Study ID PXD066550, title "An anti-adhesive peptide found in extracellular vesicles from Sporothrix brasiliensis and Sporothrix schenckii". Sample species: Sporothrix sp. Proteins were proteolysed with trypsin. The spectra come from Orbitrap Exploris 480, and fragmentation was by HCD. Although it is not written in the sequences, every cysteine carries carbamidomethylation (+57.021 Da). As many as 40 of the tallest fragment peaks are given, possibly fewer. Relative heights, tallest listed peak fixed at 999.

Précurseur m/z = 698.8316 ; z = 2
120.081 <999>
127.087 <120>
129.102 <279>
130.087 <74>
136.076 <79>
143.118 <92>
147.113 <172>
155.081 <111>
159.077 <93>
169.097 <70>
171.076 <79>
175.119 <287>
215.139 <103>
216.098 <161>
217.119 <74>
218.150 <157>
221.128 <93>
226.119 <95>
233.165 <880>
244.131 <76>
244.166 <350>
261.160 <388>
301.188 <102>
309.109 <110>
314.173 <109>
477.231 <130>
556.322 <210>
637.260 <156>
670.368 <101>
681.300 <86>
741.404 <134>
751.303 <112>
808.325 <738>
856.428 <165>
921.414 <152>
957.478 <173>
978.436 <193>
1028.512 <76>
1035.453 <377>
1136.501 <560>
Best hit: FLTGGIGNCGSDAK
Probability: 99%
Also possible: none close
Formula: C58H93N17O21S
Calculated monoisotopic mass: 1395.6453 Da
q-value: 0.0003
Stretches of unproven order: F1-L2, G10-D12
Assignments: imm(F) = 120.081 | a_2 = 233.165 | y_8 = 808.325 | y_12 = 1136.501 | b_2 = 261.160 | y_11 = 1035.453 | y_1-H2O = 129.102 | y_10 = 978.436 | y_1 = 147.113 | int. TGG = 216.098 | y_2 = 218.150 | y_6 = 637.260 | y_9 = 921.414 | y_5 = 477.231 | y_7 = 751.303 | int. LT = 215.139 | int. TG = 159.077 | y_1-NH3 = 130.087